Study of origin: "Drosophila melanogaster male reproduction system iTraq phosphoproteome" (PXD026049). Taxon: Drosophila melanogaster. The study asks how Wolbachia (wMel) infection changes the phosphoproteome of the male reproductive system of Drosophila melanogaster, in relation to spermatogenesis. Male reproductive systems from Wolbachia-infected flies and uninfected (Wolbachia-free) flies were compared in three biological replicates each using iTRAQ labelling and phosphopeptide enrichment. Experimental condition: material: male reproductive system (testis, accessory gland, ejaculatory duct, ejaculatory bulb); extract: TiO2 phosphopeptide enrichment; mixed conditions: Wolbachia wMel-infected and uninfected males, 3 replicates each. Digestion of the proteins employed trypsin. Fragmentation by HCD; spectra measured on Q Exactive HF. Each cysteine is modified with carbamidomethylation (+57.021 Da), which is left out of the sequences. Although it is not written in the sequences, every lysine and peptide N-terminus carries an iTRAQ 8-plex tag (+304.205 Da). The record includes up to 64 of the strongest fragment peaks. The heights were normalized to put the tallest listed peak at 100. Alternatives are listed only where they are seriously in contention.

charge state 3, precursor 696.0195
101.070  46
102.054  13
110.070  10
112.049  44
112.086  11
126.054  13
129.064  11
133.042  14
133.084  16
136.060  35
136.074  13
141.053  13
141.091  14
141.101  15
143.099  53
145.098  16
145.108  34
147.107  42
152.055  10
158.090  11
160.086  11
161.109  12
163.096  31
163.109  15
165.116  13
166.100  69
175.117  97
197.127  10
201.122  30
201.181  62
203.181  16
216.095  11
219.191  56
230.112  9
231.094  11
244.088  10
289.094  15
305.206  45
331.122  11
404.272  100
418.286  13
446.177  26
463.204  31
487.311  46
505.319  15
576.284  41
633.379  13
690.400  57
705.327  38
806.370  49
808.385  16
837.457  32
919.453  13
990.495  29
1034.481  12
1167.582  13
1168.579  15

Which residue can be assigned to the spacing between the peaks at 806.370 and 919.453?
The gap comes to 113.083. The residue that fits is leucine or isoleucine (L/I), residue mass 113.084.

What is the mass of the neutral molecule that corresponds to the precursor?
The value is 2085.037 Da, the product of (m/z − 1.00728) and 3.

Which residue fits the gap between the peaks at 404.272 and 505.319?
The spacing of 101.047 matches threonine (T), whose residue mass is 101.048.

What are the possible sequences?
VTQGFSGADLTEICQR
Reliability: 99%

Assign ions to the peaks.
b1 (404.272) | y1 (175.117) | b4 (690.400) | y6 (806.370) | b2-H2O (487.311) | Imm-Q (101.070) | cleaved tag (305.206) | y4 (576.284) | y5 (705.327) | y3 (463.204) | y3-NH3 (446.177) | b2 (505.319) | b9 isotope (1168.579) | Imm-C(cam) (133.042) | b9 (1167.582) | b3 (633.379) | Imm-E (102.054) | y7 (919.453) | y8 (1034.481) | int SGA (216.095) | int SGAD (331.122) | Imm-R-NH3 (112.086) | y1-NH3 (158.090) | int GAD (244.088)

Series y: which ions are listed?
y1, y3, y4, y5, y6, y7 and y8.

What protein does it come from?
Transitional endoplasmic reticulum ATPase TER94 (TER94, Q7KN62), residues 675 to 690; the same sequence is also encoded elsewhere (other genes: 1).

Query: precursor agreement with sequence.
Theoretical m/z = 696.0229, thus error = -4.8 ppm.

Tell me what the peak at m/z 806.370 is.
Peak m/z 806.370 -> y6: the last 6 residues (TEICQR), charge 1+.